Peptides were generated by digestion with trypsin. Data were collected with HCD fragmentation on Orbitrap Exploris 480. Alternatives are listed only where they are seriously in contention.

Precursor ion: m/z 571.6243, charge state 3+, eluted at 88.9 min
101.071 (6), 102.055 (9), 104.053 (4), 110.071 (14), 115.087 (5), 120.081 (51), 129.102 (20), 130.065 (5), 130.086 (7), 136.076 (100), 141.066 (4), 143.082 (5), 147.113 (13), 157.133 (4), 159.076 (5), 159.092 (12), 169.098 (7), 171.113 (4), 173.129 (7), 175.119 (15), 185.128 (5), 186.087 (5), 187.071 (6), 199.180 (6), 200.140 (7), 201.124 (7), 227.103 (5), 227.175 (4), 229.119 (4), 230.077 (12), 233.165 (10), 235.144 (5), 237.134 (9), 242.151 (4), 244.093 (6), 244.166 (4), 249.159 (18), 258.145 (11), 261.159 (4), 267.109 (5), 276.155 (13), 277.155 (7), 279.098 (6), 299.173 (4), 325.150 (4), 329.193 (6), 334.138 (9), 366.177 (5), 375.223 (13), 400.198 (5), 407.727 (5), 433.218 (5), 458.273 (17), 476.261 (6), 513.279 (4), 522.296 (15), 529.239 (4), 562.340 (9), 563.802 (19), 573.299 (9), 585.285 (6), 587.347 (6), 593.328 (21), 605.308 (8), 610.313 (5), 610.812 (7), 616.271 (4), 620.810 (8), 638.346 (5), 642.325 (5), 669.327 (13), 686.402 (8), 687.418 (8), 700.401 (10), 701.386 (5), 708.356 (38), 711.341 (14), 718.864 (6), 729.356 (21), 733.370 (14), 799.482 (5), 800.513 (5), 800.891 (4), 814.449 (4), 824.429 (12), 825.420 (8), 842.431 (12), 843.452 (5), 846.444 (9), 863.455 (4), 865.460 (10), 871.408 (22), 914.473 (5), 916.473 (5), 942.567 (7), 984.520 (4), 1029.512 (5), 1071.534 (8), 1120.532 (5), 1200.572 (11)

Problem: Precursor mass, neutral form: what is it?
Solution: Neutral mass: 1711.851 Da; formula: (m/z − 1.00728) × 3.

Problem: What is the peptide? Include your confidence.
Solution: {"IYVHESLYDAFVEK": "99%"}

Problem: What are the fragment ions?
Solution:
| m/z | ion |
|---|---|
| 136.076 | Y immonium |
| 120.081 | F immonium |
| 708.356 | y6 |
| 729.356 | b6 |
| 593.328 | y5 |
| 129.102 | y1-H2O |
| 249.159 | a2 |
| 522.296 | y4 |
| 711.341 | b6-H2O |
| 110.071 | H immonium |
| 375.223 | y3 |
| 147.113 | y1 |
| 669.327 | y11++ |
| 276.155 | y2 |
| 842.431 | b7 |
| 824.429 | b7-H2O |
| 1200.572 | y10 |
| 258.145 | y2-H2O |
| 334.138 | int(DAF) |
| 237.134 | int(VH) |
| 102.055 | E immonium |
| 1071.534 | y9 |
| 201.124 | int(SL) |
| 173.129 | int(SL-CO) |
| 130.086 | y1-NH3 |
| 277.155 | b2 |
| 279.098 | int(YD) |
| 187.071 | int(DA) |
| 267.109 | int(HE) |
| 159.076 | int(DA-CO) |
| 400.198 | int(YVH) |
| 366.177 | int(VHE) |
| 1120.532 | b9 |
| 642.325 | b5 |
| 513.279 | b4 |
| 814.449 | a7 |
| 529.239 | int(YVHE) |
| 229.119 | int(VE) |

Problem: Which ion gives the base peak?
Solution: m/z 136.076: Y immonium, the immonium ion of tyrosine.

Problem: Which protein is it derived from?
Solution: Aldehyde dehydrogenase (RL3345, Q1MDZ5, Rhizobium johnstonii), residues 269 to 282 (other genes whose proteins hold it: 16).

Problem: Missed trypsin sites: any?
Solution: No, none.